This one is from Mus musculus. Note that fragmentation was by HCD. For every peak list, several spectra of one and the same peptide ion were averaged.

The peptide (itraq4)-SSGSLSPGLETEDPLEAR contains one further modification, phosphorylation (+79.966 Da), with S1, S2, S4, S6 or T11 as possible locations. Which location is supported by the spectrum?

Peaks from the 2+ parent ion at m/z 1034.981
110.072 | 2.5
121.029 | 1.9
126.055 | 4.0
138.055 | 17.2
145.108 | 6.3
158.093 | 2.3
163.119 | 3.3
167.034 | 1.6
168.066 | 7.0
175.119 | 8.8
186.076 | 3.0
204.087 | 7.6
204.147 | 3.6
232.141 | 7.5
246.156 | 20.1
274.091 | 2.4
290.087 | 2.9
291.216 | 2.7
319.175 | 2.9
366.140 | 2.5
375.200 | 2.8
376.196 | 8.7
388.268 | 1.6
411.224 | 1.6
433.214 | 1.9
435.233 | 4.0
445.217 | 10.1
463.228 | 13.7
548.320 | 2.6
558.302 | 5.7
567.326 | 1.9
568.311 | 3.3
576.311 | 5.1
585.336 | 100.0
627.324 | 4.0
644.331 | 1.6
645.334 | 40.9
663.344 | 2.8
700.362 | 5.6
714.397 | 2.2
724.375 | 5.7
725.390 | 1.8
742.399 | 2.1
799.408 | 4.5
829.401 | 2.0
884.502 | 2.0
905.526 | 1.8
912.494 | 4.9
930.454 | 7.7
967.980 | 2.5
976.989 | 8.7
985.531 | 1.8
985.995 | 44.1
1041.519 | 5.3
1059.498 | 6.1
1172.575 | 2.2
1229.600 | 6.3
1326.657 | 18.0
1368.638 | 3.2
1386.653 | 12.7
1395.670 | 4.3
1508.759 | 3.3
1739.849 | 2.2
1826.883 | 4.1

The fragment evidence, b4 at 463.228 and b5 at 576.311, agrees with S6 but not with S4. Ion(s) b3 at 376.196, b4 at 463.228 and b5 at 576.311: match for S6, no match for S2. With the modification on S6 there is a fit to b1 at 232.141, b3 at 376.196 and b4 at 463.228; with it on S1 there is not. The modification is on S6: (itraq4)-SSGSLS(ph)PGLETEDPLEAR.

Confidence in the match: firm, 99%
Ions assigned:
y1	175.119
y2	246.156
y3	375.200
y5	585.336
y6	700.362
y7	829.401
y8	930.454
y9	1059.498
y10	1172.575
y11	1229.600
y12	1326.657
b1	232.141
b2	319.175
b3	376.196
b4	463.228
b5	576.311
y1-NH3	158.093
y5-H2O	567.326
y5-NH3	568.311
y13-H3PO4	1395.670
y14-H3PO4	1508.759
y17-H3PO4	1739.849
b4-H2O	445.217
b5-H2O	558.302
b6-H3PO4	645.334
b8-H3PO4	799.408
b9-H3PO4	912.494
b13-H3PO4	1386.653
a1	204.147
a4	435.233
a5	548.320
precursor-H3PO4 2+	985.995
PLEA internal	411.224
tag ion	145.108